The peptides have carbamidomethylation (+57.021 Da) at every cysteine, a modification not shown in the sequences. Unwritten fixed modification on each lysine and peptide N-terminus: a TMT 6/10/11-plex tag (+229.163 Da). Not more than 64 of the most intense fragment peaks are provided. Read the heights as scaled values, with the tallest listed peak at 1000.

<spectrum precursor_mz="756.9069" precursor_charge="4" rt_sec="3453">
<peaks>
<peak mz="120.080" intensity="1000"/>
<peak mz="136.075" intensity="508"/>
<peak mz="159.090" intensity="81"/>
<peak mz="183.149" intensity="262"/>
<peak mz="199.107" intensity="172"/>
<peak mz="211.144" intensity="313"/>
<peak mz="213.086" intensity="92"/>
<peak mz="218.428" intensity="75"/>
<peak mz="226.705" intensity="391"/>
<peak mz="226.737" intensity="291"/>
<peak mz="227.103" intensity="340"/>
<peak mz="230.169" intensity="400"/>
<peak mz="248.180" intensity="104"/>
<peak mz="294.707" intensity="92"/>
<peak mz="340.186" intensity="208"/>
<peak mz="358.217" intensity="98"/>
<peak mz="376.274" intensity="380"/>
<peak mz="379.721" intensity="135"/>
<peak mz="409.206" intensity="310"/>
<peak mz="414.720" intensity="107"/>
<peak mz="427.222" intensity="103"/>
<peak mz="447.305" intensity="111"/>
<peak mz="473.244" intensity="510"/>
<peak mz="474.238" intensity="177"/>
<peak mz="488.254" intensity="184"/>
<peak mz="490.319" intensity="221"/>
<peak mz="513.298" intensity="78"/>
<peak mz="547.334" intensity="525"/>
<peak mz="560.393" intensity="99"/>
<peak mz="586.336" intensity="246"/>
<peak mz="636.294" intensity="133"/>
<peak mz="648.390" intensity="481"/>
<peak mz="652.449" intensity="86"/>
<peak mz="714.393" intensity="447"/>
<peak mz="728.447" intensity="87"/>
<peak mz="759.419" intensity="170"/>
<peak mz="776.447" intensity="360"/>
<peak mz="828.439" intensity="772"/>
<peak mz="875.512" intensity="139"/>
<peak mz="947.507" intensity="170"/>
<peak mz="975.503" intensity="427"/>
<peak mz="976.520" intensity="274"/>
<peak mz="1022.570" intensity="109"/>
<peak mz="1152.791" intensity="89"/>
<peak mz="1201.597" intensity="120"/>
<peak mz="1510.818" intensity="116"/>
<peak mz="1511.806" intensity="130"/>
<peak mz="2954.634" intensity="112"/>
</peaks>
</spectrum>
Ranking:
1) NELQNFPELSLPLFDYVQTGNK, very high
Modifications: only the fixed ones
Calculated mass: 3023.6010 Da
Bonds covered: 13 of 21
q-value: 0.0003
Protein match: Protein transport protein SEC23 (AXX17_At4g02270, A0A178UZS5)
Location: 245-266
Organism: Arabidopsis thaliana
Precursor neutral mass: 3023.598 Da
Residues the ladder does not order: N1-E2, P7-E8, L9-L11, P12-Y16
Fragment assignments:
| m/z | ion |
|---|---|
| 376.274 | y1 |
| 490.319 | y2 |
| 547.334 | y3 |
| 648.390 | y4 |
| 776.447 | y5 |
| 875.512 | y6 |
| 1510.818 | y11 |
| 473.244 | b2 |
| 586.336 | b3 |
| 714.393 | b4 |
| 828.439 | b5 |
| 975.503 | b6 |
| 1201.597 | b8 |
| 759.419 | y5-NH3 |
| 379.721 | y5-H2O^2 |
| 947.507 | a6 |
| 183.149 | internal LP-CO |
| 199.107 | internal PE-CO |
| 211.144 | internal LP |
| 227.103 | internal PE |
| 340.186 | internal PEL |
| 358.217 | internal PLF |
| 427.222 | internal PELS |
| 636.294 | internal PLFDY |
| 120.080 | imm(F) |
| 136.075 | imm(Y) |
| 230.169 | intact tag |
| 976.520 | b6+i |
| 1511.806 | y11+i |

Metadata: The specimen is from Arabidopsis thaliana. Sample details: material: whole seedlings. Digested with trypsin. Data were collected with HCD fragmentation on Q Exactive.